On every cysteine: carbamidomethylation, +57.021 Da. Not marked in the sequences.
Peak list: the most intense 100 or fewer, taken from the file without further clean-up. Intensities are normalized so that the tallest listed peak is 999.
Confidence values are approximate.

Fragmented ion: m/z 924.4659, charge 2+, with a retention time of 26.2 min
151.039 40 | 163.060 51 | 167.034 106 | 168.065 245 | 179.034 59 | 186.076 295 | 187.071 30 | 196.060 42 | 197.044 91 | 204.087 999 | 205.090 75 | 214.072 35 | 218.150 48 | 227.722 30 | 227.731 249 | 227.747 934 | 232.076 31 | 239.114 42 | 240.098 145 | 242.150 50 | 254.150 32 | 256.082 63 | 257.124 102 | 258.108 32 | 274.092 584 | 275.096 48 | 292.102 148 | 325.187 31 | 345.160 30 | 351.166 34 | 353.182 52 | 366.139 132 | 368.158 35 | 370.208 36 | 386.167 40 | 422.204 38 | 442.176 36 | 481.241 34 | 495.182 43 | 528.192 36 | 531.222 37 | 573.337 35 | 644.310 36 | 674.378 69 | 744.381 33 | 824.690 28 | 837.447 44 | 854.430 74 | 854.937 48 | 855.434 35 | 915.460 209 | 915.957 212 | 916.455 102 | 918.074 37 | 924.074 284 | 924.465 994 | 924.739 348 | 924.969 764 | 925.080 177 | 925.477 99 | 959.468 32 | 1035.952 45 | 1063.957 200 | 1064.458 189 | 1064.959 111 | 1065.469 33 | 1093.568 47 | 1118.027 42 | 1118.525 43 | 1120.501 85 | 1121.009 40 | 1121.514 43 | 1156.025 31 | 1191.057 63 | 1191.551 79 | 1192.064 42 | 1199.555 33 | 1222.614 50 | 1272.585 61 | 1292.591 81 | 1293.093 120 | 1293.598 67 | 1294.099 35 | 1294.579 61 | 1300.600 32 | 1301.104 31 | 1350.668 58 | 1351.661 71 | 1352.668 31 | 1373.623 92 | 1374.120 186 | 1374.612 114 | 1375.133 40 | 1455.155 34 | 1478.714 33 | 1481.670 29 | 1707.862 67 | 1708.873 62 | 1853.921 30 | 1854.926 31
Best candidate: QQLQQEQQYTNQLAK [confident, 99%]
PTMs: none
Chemical formula: C78H126N24O28
Monoisotopic mass: 1846.9173 Da
Precursor error: -0.0 ppm
Bonds covered: 9 of 14
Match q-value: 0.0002
Annotated peaks:
  218.150 y2
  239.114 b2-18
  240.098 b2-17
  257.124 b2
  353.182 b3-17
  370.208 b3
  481.241 b4-17
  573.337 y5
  674.378 y6
  837.447 y7
  915.460 precursor-18^2
  915.957 precursor-18^2+i
  916.455 precursor-18^2+2i
  924.465 precursor^2
  924.969 precursor^2+i
  925.477 precursor^2+2i
  1093.568 y9
  1222.614 y10
  1350.668 y11
  1351.661 y11+i
  1352.668 y11+2i
  1478.714 y12

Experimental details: Cleavage enzyme: trypsin. Fragmented using HCD.